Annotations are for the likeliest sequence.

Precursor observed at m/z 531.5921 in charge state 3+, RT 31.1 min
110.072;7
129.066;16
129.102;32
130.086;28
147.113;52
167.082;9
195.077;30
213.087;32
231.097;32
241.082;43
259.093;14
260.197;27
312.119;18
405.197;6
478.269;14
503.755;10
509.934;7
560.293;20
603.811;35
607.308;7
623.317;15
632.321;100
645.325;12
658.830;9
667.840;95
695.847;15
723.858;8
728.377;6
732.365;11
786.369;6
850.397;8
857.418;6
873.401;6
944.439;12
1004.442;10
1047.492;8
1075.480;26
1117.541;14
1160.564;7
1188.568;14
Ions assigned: 147.113 [y1 +K]; 260.197 [y2 +L]; 478.269 [y4 +SM]; 607.308 [y5 +E]; 850.397 [y7 +NE]; 503.755 [y8 2+ +R]; 560.293 [y9 2+ +L]; 603.811 [y10 2+ +S]; 632.321 [y11 2+ +G]; 667.840 [y12 2+ +A]; 732.365 [y13 2+ +E]; 259.093 [b2 +EE]; 857.418 [b8]; 129.102 [y1-H2O]; 130.086 [y1-NH3]; 623.317 [y11-H2O 2+]; 658.830 [y12-H2O 2+]; 241.082 [b2-H2O]; 312.119 [b3-H2O]; 231.097 [a2]; 129.066 [int. AG]
Likeliest peptide: EEAGSLRNEESMLK [99%]
PTMs: none; Intensity explained: 71%; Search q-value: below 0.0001; Residues whose order the peaks leave open: S11-M12

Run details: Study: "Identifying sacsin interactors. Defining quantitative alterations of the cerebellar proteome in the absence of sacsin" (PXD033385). The study's record names Homo sapiens and Mus musculus. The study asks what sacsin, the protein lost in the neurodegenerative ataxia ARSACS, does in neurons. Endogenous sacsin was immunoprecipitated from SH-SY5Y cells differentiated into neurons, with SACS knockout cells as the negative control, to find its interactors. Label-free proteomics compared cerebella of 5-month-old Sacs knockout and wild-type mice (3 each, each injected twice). Peptides were produced with trypsin as the protease. Fragmentation | HCD.